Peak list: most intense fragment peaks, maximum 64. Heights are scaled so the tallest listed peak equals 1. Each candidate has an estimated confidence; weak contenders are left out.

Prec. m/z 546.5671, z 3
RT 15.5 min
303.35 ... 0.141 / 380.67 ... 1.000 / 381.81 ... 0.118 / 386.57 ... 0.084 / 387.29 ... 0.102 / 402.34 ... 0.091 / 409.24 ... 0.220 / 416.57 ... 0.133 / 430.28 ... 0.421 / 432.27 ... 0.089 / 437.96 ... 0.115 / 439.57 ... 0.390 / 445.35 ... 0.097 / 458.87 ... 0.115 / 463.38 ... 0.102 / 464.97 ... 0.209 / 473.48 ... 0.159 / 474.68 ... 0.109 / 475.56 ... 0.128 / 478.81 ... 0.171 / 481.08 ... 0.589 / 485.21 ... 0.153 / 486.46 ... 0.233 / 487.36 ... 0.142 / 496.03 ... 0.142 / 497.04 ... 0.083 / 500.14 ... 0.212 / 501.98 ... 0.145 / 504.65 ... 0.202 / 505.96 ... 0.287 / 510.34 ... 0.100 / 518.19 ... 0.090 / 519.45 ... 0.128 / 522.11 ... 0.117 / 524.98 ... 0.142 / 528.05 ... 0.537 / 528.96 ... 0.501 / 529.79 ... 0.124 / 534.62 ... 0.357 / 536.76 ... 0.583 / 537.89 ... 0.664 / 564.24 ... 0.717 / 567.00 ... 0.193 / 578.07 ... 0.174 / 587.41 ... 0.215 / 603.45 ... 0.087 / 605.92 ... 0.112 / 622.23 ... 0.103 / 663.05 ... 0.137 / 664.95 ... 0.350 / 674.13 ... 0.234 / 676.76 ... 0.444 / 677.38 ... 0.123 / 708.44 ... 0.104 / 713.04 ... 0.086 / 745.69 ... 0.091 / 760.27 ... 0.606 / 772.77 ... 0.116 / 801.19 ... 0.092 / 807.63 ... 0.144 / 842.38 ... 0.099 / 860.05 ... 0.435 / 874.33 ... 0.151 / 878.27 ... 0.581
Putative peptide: DSC[+71.0371]QGDSGGPVVC[+71.0371]SGK
Certainty: very high
Alternative assignments: none found
Modifications: propionamide on C3 and propionamide on C13; Bond coverage: 8 of 15; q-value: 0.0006; Source protein: Serine protease 1 (PRSS1, P00760); Residues: 194-209
Labelled peaks:
380.67,y7^2
409.24,y8^2
437.96,y9^2
439.57,b9^2
464.97,y4
481.08,y10^2
537.89,b11^2
564.24,y5
587.41,b12^2
663.05,y6
674.13,b13^2
760.27,y7
874.33,y9
878.27,b9

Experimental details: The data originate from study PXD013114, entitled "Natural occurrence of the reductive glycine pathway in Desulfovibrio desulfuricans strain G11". This sample is of Desulfovibrio falkowii origin. Proteolysis was carried out with trypsin. Data were collected with CID fragmentation on LTQ Orbitrap. Fragment m/z values are accurate only to about 0.5.